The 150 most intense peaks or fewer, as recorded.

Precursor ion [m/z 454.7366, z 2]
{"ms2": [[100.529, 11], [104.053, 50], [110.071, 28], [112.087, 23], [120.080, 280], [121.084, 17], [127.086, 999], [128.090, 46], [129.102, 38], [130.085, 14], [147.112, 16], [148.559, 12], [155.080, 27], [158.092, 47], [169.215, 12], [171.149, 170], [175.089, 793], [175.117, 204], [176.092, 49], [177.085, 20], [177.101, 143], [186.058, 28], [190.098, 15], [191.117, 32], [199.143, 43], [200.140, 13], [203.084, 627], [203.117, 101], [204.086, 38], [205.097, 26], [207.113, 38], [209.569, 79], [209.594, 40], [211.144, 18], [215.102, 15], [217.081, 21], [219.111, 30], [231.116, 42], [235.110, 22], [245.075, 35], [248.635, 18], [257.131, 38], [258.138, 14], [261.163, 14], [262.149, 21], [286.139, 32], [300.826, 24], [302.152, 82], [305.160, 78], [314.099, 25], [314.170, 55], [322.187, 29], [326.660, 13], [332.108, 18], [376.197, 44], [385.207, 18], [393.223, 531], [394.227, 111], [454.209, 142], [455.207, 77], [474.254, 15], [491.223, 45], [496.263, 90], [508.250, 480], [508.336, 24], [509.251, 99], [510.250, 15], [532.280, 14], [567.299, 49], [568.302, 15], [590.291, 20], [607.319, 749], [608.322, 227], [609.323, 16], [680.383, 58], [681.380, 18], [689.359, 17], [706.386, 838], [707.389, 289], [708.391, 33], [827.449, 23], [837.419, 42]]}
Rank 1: AMVVDAFR
Confidence: confident
Also possible: none in contention
Elemental formula: C40H65N11O11S
Theoretical neutral mass: 907.4586 Da
Intensity explained: 72%
Bonds covered: 7 of 7
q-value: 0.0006
Neutral mass: 907.459 Da
Stretches of unproven order: none
Assignments: M immonium = 104.053, R-NH3 immonium = 112.087, F immonium = 120.080, F immonium+i = 121.084, y_1-NH3 = 158.092, int(VV-CO) = 171.149, a_2 = 175.089, y_1 = 175.117, a_2+i = 176.092, int(AF-CO) = 191.117, int(VV) = 199.143, b_2 = 203.084, b_2+i = 204.086, int(VD) = 215.102, int(AF) = 219.111, int(MV) = 231.116, int(VDA) = 286.139, b_3 = 302.152, y_2-NH3 = 305.160, int(VVD) = 314.170, y_2 = 322.187, y_3-NH3 = 376.197, int(VVDA) = 385.207, y_3 = 393.223, y_3+i = 394.227, y_4-NH3 = 491.223, y_4 = 508.250, y_4+i = 509.251, y_4+2i = 510.250, y_5-NH3 = 590.291, y_5 = 607.319, y_5+i = 608.322, y_5+2i = 609.323, y_6-NH3 = 689.359, y_6 = 706.386, y_6+i = 707.389, y_6+2i = 708.391, y_7 = 837.419
Looks chimeric with: GFDESFLAPHSR (3+), giving b_2 = 205.097, y_2 = 262.149, y_4 = 496.263, y_5 = 567.299, y_6 = 680.383, y_7 = 827.449

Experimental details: Peptides were produced with trypsin as the protease. Source instrument: Q Exactive HF.